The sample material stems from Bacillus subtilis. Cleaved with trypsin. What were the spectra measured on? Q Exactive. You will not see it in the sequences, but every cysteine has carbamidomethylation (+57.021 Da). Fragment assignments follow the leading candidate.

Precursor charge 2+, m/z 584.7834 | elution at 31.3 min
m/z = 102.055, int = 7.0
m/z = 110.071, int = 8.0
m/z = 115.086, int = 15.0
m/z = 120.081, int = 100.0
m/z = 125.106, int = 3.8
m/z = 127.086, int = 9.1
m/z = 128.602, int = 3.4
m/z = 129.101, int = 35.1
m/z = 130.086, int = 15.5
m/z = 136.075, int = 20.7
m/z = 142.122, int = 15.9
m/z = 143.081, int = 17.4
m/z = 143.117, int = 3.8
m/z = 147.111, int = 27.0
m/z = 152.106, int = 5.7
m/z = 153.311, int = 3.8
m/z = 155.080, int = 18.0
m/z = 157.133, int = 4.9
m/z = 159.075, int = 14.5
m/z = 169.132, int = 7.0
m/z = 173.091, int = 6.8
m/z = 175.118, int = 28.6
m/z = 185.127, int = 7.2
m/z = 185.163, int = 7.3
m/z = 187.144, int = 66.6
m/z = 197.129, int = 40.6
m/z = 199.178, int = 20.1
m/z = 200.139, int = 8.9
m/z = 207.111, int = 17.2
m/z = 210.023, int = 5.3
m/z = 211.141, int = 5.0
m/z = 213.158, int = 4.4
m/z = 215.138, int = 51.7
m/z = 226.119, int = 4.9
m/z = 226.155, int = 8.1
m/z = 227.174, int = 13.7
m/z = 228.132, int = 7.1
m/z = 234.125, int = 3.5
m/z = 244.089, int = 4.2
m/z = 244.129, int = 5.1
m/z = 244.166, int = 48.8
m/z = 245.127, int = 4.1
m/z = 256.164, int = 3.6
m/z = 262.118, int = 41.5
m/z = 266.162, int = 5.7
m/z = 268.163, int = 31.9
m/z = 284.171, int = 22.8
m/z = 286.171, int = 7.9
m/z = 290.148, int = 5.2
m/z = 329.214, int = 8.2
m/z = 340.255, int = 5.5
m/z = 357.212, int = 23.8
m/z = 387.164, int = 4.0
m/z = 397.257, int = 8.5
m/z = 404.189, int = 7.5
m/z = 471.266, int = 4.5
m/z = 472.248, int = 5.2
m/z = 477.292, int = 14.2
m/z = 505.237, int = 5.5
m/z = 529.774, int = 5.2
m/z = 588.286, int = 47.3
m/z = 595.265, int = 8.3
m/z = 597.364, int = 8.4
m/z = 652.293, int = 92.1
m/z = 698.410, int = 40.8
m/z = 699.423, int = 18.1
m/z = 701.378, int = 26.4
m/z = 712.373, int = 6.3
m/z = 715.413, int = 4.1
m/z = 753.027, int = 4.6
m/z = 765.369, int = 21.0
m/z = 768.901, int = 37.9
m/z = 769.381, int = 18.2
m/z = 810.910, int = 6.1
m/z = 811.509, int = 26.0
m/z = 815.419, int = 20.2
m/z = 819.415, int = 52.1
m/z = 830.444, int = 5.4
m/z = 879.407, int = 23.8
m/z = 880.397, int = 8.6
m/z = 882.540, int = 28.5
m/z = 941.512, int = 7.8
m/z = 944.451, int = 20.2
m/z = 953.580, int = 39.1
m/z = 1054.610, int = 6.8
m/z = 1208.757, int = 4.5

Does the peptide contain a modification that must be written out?
Affirmative: oxidation on M8.

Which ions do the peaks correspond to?
y1 at 175.12 | y4 at 595.27 | y5 at 652.29 | y6 at 765.37 | y7 at 879.41 | b2 at 143.08 | b3 at 290.15 | b4 at 404.19 | y5-64 at 588.29 | y7-64 at 815.42 | y8-17(2+) at 505.24 | b4-17 at 387.16 | a2 at 115.09 | imm(F) at 120.08

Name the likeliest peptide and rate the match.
{"AAFNIGCM[+15.9949]IR": 0.99}

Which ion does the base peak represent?
m/z 120.081 corresponds to imm(F), i.e. the immonium ion of phenylalanine.

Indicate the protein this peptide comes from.
Citrate/2-methylcitrate dehydratase (mmgE, P45859), residues 80 to 89.

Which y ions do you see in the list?
y1, y4, y5, y6 and y7.

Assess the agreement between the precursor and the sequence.
Theory gives m/z 584.7837; the error is then -0.5 ppm.